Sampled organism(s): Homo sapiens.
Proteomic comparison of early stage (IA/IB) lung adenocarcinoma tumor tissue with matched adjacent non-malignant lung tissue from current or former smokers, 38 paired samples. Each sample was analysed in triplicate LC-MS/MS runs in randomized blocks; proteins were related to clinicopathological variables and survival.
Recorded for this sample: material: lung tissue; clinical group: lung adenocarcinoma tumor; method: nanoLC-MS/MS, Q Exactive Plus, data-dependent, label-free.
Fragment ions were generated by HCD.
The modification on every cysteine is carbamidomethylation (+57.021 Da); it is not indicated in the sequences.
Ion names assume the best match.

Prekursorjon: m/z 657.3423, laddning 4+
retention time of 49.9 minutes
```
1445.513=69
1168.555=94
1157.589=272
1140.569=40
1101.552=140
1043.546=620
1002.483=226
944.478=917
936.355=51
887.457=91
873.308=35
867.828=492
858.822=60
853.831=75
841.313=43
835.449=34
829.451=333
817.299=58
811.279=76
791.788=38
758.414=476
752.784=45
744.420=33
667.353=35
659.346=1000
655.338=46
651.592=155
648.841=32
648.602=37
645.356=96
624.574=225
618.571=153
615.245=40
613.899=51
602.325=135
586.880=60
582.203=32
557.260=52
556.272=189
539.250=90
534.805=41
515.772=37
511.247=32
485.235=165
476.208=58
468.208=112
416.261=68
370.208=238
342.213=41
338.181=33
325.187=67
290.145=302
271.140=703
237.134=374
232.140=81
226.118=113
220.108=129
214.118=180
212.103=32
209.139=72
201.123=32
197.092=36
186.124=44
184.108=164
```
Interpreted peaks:
- internal GK, 186.12
- internal VN, 214.12
- y2, 232.14
- internal KVN, 342.21
- y4, 416.26
- y6, 602.33
- y7, 659.35
- y8, 758.41
- y9, 829.45
- y10, 944.48
- y11, 1043.55
- y12-17, 1140.57
- y12, 1157.59
- b10-17, 1168.56
Assignment: [Carbamyl]-EEKTAVNALWGKVNVDAVGGEALGR (85%) / something unlisted (15%)
PTMs: carbamylation on the N-terminus
Chemical formula: C113H184N34O38
Precursor mass error: -4.2 ppm
Bonds covered: 9 of 24
From protein: Hemoglobin subunit delta (HBD, P02042)
Protein positions: 7-31
Residues whose order the peaks leave open: E1-V13, G20-E21, A22-L23, G24-R25